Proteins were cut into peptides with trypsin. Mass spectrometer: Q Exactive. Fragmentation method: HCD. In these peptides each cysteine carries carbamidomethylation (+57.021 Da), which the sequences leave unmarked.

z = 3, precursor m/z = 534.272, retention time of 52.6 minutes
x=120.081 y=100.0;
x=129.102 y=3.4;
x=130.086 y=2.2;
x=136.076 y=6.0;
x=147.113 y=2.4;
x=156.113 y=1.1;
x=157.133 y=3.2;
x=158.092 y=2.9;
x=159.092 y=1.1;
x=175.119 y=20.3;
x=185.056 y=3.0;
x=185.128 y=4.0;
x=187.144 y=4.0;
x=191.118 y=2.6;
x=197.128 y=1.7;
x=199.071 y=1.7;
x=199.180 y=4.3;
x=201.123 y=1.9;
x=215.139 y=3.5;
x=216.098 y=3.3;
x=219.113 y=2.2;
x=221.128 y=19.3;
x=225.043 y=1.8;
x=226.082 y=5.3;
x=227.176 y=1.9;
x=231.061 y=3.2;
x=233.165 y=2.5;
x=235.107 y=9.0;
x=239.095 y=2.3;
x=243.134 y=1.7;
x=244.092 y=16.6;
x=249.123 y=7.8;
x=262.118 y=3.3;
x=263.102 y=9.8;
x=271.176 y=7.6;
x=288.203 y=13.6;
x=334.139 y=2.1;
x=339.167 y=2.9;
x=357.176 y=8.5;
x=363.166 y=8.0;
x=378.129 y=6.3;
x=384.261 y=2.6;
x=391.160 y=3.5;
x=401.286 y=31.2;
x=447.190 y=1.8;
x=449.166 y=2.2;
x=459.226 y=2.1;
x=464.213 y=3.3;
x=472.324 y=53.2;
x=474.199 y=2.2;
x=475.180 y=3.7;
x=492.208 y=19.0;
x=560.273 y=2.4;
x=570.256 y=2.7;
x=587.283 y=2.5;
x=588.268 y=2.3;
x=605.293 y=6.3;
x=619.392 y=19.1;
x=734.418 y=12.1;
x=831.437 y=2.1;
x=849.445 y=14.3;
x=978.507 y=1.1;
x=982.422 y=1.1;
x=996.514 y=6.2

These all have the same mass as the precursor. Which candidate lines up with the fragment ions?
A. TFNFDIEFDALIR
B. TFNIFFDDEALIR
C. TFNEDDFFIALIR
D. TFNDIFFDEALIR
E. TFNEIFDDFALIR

E fits best. b and y ions matched to peaks: 7 for A, 8 for B, 7 for C, 6 for D and 13 for E.

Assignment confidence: 0.99
Matched peaks: 120.08: immonium F, 472.32: y4, 401.29: y3, 175.12: y1, 221.13: a2, 619.39: y5, 492.21: b4, 244.09: int(NE), 849.45: y7, 288.20: y2, 734.42: y6, 263.10: int(FD), 235.11: int(FD-CO), 357.18: int(NEI), 363.17: b3, 249.12: b2, 271.18: y2-NH3, 605.29: b5, 378.13: int(FDD), 996.51: y8, 226.08: int(NE-H2O), 199.18: int(LI-CO), 185.13: int(AL), 475.18: b4-NH3, 215.14: int(EI-CO), 391.16: int(FNE), 464.21: a4, 216.10: int(NE-CO), 262.12: int(FN), 157.13: int(AL-CO), 231.06: int(DD), 158.09: y1-NH3, 339.17: int(NEI-H2O), 384.26: y3-NH3, 191.12: int(FA-CO), 587.28: b5-H2O, 588.27: b5-NH3, 474.20: b4-H2O, 219.11: int(FA), 449.17: int(DDFA), 334.14: int(DFA), 831.44: y7-H2O, 227.18: int(LI), 243.13: int(EI), 978.51: y8-H2O, 982.42: b8